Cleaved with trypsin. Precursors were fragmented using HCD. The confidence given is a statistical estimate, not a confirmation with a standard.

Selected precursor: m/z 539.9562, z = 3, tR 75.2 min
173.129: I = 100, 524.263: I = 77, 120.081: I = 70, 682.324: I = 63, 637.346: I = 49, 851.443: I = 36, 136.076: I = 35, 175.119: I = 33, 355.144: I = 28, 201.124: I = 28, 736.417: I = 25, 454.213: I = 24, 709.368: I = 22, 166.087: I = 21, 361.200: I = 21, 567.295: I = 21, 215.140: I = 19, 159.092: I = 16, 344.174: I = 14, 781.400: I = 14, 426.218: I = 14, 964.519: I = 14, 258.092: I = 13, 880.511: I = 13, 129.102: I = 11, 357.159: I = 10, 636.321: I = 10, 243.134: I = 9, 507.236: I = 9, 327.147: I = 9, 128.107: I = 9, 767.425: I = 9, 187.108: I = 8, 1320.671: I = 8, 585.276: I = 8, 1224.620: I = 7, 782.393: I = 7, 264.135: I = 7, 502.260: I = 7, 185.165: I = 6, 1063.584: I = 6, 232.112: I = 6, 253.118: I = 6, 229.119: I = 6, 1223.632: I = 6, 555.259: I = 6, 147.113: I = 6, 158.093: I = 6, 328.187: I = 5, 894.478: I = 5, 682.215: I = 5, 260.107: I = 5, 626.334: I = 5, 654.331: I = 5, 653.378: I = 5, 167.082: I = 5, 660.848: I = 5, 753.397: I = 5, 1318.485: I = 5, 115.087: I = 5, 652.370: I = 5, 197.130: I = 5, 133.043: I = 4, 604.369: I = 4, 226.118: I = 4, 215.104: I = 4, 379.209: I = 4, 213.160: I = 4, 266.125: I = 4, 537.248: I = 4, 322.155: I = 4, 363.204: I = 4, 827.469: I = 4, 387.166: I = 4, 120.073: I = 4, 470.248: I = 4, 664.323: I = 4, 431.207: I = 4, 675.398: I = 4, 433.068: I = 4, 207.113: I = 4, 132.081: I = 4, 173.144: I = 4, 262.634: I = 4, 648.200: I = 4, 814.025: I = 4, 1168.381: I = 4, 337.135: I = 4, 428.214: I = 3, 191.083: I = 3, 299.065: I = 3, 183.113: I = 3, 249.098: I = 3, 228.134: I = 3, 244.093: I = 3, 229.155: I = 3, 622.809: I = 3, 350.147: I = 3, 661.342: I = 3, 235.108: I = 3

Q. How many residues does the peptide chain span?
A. Length: 13 residues.

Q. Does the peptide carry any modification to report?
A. Yes, carbamidomethylation on C5.

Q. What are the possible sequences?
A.
1. TVPPC(cam)VLDVIYWR - near certain, 99%

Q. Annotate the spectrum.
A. 133.043: C(cam) immonium, 136.076: Y immonium, 158.093: y(1)-NH3, 159.092: W immonium, 173.129: a(2), 175.119: y(1), 183.113: b(2)-H2O, 185.165: internal VL-CO, 187.108: internal DV-CO, 197.130: internal VP, 201.124: b(2), 213.160: internal VL, 215.104: internal DV, 229.119: internal LD, 232.112: internal C(cam)V-CO, 258.092: internal PC(cam), 260.107: internal C(cam)V, 262.634: y(3)++, 328.187: internal VLD, 344.174: y(2)-NH3, 355.144: internal PPC(cam), 357.159: internal PC(cam)V, 361.200: y(2), 426.218: y(6)++, 454.213: internal VPPC(cam), 507.236: y(3)-NH3, 524.263: y(3), 537.248: b(5)-H2O, 555.259: b(5), 567.295: internal PPC(cam)VL, 585.276: internal PC(cam)VLD, 626.334: a(6), 636.321: b(6)-H2O, 637.346: y(4), 654.331: b(6), 660.848: y(10)++, 682.324: internal PPC(cam)VLD, 709.368: y(11)++, 736.417: y(5), 767.425: b(7), 851.443: y(6), 964.519: y(7), 1063.584: y(8), 1223.632: y(9), 1320.671: y(10)

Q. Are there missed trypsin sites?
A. None were missed.

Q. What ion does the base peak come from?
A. The ion at m/z 173.129 is a(2), corresponding to the first 2 residues (TV), charge 1+, minus CO.

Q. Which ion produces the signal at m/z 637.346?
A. The peak at m/z 637.346 is y(4): the last 4 residues (IYWR), charge 1+.